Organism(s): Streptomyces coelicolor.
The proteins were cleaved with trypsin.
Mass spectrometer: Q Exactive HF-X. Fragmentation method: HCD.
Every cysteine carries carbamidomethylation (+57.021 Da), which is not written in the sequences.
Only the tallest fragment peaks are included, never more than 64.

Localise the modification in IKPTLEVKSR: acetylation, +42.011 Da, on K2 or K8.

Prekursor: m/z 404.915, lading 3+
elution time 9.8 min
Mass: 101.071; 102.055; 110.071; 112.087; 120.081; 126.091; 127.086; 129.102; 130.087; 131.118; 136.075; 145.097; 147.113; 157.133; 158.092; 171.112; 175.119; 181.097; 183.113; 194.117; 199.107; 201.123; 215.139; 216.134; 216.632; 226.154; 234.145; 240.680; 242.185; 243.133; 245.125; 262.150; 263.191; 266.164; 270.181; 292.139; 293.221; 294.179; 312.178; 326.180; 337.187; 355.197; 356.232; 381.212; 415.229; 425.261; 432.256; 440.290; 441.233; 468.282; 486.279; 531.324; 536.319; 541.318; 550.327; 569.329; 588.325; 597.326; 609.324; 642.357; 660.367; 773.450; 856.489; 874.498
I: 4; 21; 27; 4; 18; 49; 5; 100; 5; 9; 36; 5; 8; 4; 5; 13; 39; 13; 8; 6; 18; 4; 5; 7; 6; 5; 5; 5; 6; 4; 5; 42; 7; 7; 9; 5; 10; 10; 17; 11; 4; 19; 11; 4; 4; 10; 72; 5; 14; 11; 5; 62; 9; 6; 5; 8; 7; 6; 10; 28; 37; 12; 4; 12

On the basis of y(3) at 432.256, y(4) at 531.324 and y(5) at 660.367, the site that fits is K8, not K2. Position of the modification: K8. Written out: IKPTLEVK(+42.01)SR.

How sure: 99%
Annotated peaks: 432.256 -> y(3), 531.324 -> y(4), 126.091 -> immonium K(ac)-NH3, 262.150 -> y(2), 175.119 -> y(1), 660.367 -> y(5), 642.357 -> y(5)-H2O, 102.055 -> immonium E, 441.233 -> int PTLE, 773.450 -> y(6), 874.498 -> y(7), 266.164 -> y(4)++, 242.185 -> b(2), 216.632 -> y(3)++, 541.318 -> y(9)-H2O++, 440.290 -> b(4), 158.092 -> y(1)-NH3, 550.327 -> y(9)++, 486.279 -> y(8)++, 245.125 -> y(2)-NH3, 415.229 -> y(3)-NH3, 856.489 -> y(7)-H2O, 112.087 -> immonium R-NH3